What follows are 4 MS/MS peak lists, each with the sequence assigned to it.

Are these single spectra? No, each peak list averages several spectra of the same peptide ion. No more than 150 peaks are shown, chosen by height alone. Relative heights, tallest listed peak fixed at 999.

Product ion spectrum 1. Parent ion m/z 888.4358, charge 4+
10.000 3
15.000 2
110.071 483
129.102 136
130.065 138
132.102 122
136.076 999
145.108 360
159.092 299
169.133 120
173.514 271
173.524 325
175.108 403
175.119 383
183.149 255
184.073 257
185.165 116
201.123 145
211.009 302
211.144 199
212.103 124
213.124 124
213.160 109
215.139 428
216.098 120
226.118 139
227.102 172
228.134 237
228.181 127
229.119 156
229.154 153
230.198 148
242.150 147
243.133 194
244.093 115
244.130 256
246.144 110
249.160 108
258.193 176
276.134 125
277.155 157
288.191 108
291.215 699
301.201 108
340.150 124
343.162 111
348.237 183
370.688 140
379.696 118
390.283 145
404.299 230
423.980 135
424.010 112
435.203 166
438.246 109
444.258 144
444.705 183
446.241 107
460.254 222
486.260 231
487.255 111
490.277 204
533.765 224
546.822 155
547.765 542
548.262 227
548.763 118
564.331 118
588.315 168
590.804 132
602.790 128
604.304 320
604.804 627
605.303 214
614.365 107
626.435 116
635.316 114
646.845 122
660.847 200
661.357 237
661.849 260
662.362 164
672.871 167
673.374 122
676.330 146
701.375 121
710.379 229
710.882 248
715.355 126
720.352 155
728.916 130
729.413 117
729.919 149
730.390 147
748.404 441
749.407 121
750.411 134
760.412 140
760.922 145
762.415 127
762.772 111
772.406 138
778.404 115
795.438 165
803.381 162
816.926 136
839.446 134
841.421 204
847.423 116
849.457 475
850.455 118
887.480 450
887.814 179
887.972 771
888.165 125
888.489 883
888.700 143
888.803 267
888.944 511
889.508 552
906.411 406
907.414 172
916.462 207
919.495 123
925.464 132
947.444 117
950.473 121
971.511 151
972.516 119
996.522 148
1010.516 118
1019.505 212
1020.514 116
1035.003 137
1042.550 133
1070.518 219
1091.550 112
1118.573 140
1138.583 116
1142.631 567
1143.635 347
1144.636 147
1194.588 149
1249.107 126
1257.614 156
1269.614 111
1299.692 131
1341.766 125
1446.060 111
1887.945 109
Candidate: (itraq4)-LSDQC(cam)TGLQGFLVFHSFGGGTGSGFTSLLMER - 0.90
Mods: an iTRAQ 4-plex tag on the N-terminus and carbamidomethylation on C5
Chemical formula: C154[13C]3H240N41[15N]O48S2
Explained intensity: 17%
Cleavages seen: 10 of 31
Order not shown by the fragments: S2-D3, C5-G7, Q9-G24, S27-L29, M30-E31
Assigned peaks:
175.119: y1+
435.203: y3+
748.404: y6+
849.457: y7+
996.522: y8+
258.193: b1+
460.254: b3+
588.315: b4+
906.411: b7+
1019.505: b8+
730.390: y6-H2O+
1035.003: y20-H2O++
1091.550: y21-H2O++
1257.614: y24-H2O++
1269.614: b24-NH3++
230.198: a1+
216.098: int(GGT)
446.241: int(LQGF)
487.255: int(LLME)
110.071: Imm-H
145.108: whole tag
749.407: y6+ iso1
850.455: y7+ iso1
907.414: b7+ iso1
1020.514: b8+ iso1

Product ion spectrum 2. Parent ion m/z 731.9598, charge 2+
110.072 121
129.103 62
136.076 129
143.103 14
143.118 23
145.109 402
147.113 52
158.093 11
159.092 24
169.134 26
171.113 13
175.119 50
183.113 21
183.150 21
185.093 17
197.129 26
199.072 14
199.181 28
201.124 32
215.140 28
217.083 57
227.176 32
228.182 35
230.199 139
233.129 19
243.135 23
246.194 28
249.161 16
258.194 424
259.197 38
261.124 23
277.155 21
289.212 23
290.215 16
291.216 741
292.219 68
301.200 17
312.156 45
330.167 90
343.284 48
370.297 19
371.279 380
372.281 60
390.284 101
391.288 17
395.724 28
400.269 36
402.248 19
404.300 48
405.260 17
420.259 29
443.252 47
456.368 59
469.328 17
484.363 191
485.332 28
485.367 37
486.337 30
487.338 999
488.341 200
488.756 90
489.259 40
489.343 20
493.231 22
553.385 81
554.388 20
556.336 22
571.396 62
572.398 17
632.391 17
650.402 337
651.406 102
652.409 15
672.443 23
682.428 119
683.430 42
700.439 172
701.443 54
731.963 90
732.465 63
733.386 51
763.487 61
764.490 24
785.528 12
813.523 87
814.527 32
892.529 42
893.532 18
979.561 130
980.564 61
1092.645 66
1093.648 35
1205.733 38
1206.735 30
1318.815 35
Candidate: (itraq4)-LIISEIYPVK(itraq4) - 0.99
Mods: an iTRAQ 4-plex tag on the N-terminus and an iTRAQ 4-plex tag on K10
Chemical formula: C65[13C]6H119N13[15N]2O17
Explained intensity: 86%
Cleavages seen: 9 of 9
Order not shown by the fragments: none
Assigned peaks:
291.216: y1+
390.284: y2+
487.338: y3+
650.402: y4+
763.487: y5+
892.529: y6+
979.561: y7+
1092.645: y8+
1205.733: y9+
258.194: b1+
371.279: b2+
484.363: b3+
571.396: b4+
700.439: b5+
813.523: b6+
469.328: y3-H2O+
632.391: y4-H2O+
553.385: b4-H2O+
682.428: b5-H2O+
230.199: a1+
343.284: a2+
456.368: a3+
672.443: a5+
785.528: a6+
731.963: precursor++
169.134: int(PV-CO)
183.113: int(IS-H2O)
197.129: int(PV)
199.072: int(SE-H2O)
199.181: int(II-CO)
201.124: int(IS)
215.140: int(EI-CO)
217.083: int(SE)
227.176: int(II)
233.129: int(YP-CO)
243.135: int(EI)
249.161: int(IY-CO)
261.124: int(YP)
277.155: int(IY)
312.156: int(ISE-H2O)
330.167: int(ISE)
443.252: int(IISE)
493.231: int(SEIY)
136.076: Imm-Y
145.109: whole tag
259.197: b1+ iso1
292.219: y1+ iso1
372.281: b2+ iso1
391.288: y2+ iso1
485.367: b3+ iso1
488.341: y3+ iso1
489.343: y3+ iso2
554.388: b4-H2O+ iso1
572.398: b4+ iso1
651.406: y4+ iso1
652.409: y4+ iso2
683.430: b5-H2O+ iso1
701.443: b5+ iso1
732.465: precursor++ iso1
764.490: y5+ iso1
814.527: b6+ iso1
893.532: y6+ iso1
980.564: y7+ iso1
1093.648: y8+ iso1
1206.735: y9+ iso1

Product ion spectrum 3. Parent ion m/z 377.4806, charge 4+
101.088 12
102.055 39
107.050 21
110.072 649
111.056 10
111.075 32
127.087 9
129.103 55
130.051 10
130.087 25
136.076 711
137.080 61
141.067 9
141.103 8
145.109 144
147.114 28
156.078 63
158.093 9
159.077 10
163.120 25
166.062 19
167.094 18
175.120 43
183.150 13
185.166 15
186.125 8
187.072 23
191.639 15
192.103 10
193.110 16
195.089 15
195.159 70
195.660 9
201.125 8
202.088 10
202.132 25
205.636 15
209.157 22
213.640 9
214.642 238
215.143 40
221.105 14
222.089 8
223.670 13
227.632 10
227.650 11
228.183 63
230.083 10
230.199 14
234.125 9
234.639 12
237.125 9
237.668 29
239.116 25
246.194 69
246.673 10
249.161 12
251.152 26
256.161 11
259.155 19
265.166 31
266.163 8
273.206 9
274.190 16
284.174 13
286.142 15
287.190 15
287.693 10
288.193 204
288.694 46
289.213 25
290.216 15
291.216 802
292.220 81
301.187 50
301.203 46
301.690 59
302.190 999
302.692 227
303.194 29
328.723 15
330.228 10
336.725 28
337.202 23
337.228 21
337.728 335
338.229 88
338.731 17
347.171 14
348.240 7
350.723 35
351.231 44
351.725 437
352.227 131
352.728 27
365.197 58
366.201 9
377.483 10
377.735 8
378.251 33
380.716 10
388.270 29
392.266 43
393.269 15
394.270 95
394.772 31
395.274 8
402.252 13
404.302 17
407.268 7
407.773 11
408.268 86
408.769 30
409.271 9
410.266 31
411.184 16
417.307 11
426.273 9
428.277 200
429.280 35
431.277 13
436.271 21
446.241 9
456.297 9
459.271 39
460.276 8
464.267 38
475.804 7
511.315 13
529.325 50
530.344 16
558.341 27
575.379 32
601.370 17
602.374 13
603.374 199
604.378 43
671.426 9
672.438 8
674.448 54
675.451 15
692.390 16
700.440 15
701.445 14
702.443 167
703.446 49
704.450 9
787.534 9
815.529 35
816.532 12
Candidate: (itraq4)-K(itraq4)GEVIYTHK(itraq4) - 0.99
Mods: an iTRAQ 4-plex tag on the N-terminus, an iTRAQ 4-plex tag on K1 and an iTRAQ 4-plex tag on K9
Chemical formula: C61[13C]9H115N16[15N]3O17
Explained intensity: 69%
Cleavages seen: 8 of 8
Order not shown by the fragments: none
Assigned peaks:
291.216: y1+
428.277: y2+
214.642: y2++
529.325: y3+
265.166: y3++
692.390: y4+
259.155: y7++++
417.307: b1+
209.157: b1++
237.668: b2++
603.374: b3+
302.190: b3++
702.443: b4+
351.725: b4++
815.529: b5+
408.268: b5++
273.206: y1-H2O+
274.190: y1-NH3+
410.266: y2-H2O+
511.315: y3-H2O+
256.161: y3-H2O++
575.379: a3+
674.448: a4+
787.534: a5+
377.483: precursor++++
159.077: int(GE-CO)
187.072: int(GE)
221.105: int(TH-H2O)
239.116: int(TH)
286.142: int(GEV)
102.055: Imm-E
110.072: Imm-H
136.076: Imm-Y
145.109: whole tag
111.075: Imm-H iso1
137.080: Imm-Y iso1
215.143: y2++ iso1
292.220: y1+ iso1
302.692: b3++ iso1
303.194: b3++ iso2
352.227: b4++ iso1
352.728: b4++ iso2
377.735: precursor++++ iso1
408.769: b5++ iso1
409.271: b5++ iso2
429.280: y2+ iso1
604.378: b3+ iso1
675.451: a4+ iso1
703.446: b4+ iso1
704.450: b4+ iso2
816.532: b5+ iso1

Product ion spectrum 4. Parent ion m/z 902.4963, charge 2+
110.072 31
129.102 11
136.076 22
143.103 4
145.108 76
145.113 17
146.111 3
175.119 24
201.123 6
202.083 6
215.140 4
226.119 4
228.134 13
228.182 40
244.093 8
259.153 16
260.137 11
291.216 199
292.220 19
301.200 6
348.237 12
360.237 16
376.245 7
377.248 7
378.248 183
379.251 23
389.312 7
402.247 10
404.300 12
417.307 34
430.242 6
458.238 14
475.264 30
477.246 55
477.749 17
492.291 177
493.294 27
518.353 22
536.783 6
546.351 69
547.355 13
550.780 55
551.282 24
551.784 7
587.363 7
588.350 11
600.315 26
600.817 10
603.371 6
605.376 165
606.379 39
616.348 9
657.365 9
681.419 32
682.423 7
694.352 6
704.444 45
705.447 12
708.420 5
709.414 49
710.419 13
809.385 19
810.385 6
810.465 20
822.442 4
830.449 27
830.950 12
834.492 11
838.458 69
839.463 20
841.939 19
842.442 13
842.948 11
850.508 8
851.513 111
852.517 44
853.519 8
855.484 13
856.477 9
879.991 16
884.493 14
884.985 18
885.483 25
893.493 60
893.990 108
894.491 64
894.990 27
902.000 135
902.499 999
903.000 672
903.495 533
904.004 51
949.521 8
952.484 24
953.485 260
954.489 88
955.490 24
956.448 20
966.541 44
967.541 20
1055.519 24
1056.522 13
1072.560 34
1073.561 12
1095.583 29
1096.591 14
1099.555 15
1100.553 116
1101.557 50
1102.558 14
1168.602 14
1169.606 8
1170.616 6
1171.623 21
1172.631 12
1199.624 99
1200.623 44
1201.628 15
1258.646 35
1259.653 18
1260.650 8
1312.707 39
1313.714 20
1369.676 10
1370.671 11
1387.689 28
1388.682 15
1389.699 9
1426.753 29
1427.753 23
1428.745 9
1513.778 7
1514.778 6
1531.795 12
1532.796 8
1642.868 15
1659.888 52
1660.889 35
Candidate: (itraq4)-K(itraq4)EYEDFVLNSK(itraq4) - 0.99
Mods: an iTRAQ 4-plex tag on the N-terminus, an iTRAQ 4-plex tag on K1 and an iTRAQ 4-plex tag on K11
Chemical formula: C74[13C]9H130N17[15N]3O24
Explained intensity: 86%
Cleavages seen: 10 of 10
Order not shown by the fragments: none
Assigned peaks:
291.216: y1+
378.248: y2+
492.291: y3+
605.376: y4+
704.444: y5+
851.513: y6+
966.541: y7+
1095.583: y8+
1258.646: y9+
1387.689: y10+
694.352: y10++
417.307: b1+
546.351: b2+
709.414: b3+
838.458: b4+
953.485: b5+
477.246: b5++
1100.553: b6+
550.780: b6++
1199.624: b7+
600.315: b7++
1312.707: b8+
1426.753: b9+
1513.778: b10+
360.237: y2-H2O+
475.264: y3-NH3+
587.363: y4-H2O+
588.350: y4-NH3+
834.492: y6-NH3+
949.521: y7-NH3+
1369.676: y10-H2O+
1370.671: y10-NH3+
389.312: a1+
518.353: a2+
681.419: a3+
810.465: a4+
1072.560: a6+
1171.623: a7+
893.493: precursor-H2O++
893.990: precursor-NH3++
902.499: precursor++
202.083: int(NS)
228.134: int(LN)
136.076: Imm-Y
145.108: whole tag
146.111: whole tag iso1
292.220: y1+ iso1
379.251: y2+ iso1
477.749: b5++ iso1
493.294: y3+ iso1
547.355: b2+ iso1
551.282: b6++ iso1
551.784: b6++ iso2
600.817: b7++ iso1
606.379: y4+ iso1
682.423: a3+ iso1
705.447: y5+ iso1
710.419: b3+ iso1
839.463: b4+ iso1
852.517: y6+ iso1
853.519: y6+ iso2
894.491: precursor-NH3++ iso1
894.990: precursor-NH3++ iso2
903.000: precursor++ iso1
903.495: precursor++ iso2
904.004: precursor++ iso3
954.489: b5+ iso1
955.490: b5+ iso2
967.541: y7+ iso1
1073.561: a6+ iso1
1096.591: y8+ iso1
1101.557: b6+ iso1
1102.558: b6+ iso2
1172.631: a7+ iso1
1200.623: b7+ iso1
1201.628: b7+ iso2
1259.653: y9+ iso1
1260.650: y9+ iso2
1313.714: b8+ iso1
1388.682: y10+ iso1
1389.699: y10+ iso2
1427.753: b9+ iso1
1428.745: b9+ iso2
1514.778: b10+ iso1

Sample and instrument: Sample source (organism): Plasmodium falciparum. For these spectra the fragmentation method was HCD.